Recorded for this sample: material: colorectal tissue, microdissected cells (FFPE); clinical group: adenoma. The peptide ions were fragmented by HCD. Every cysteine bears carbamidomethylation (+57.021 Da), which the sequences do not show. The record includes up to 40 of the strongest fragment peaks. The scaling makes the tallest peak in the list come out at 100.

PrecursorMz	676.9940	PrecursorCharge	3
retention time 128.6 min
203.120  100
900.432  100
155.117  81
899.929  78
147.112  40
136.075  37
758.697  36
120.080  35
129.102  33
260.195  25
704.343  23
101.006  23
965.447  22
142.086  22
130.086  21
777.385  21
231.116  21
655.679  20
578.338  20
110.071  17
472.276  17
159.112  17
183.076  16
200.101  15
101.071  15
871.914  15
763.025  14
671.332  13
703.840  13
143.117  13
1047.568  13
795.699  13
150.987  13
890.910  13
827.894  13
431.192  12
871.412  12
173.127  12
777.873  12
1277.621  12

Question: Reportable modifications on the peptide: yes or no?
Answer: No.

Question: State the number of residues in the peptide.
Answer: Residues: 17.

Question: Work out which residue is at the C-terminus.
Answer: It is lysine (K).

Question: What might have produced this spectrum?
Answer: VMGSTFEDDQEVIRFQK 99%

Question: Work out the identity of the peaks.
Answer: 147.112 is y1, 578.338 is y4, 1277.621 is y10, 703.840 is y11^2+, 777.385 is y12^2+, 827.894 is y13^2+, 871.412 is y14^2+, 899.929 is y15^2+, 965.447 is y16^2+, 231.116 is b2, 129.102 is y1-18, 130.086 is y1-17, 890.910 is y15-18^2+, 203.120 is a2, 101.071 is immonium Q, 120.080 is immonium F, 871.914 is y14^2+ isotope, 900.432 is y15^2+ isotope

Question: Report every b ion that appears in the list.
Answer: b2.

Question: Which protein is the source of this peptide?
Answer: Cytochrome P450 20A1 (CYP20A1, Q6UW02), residues 180 to 196.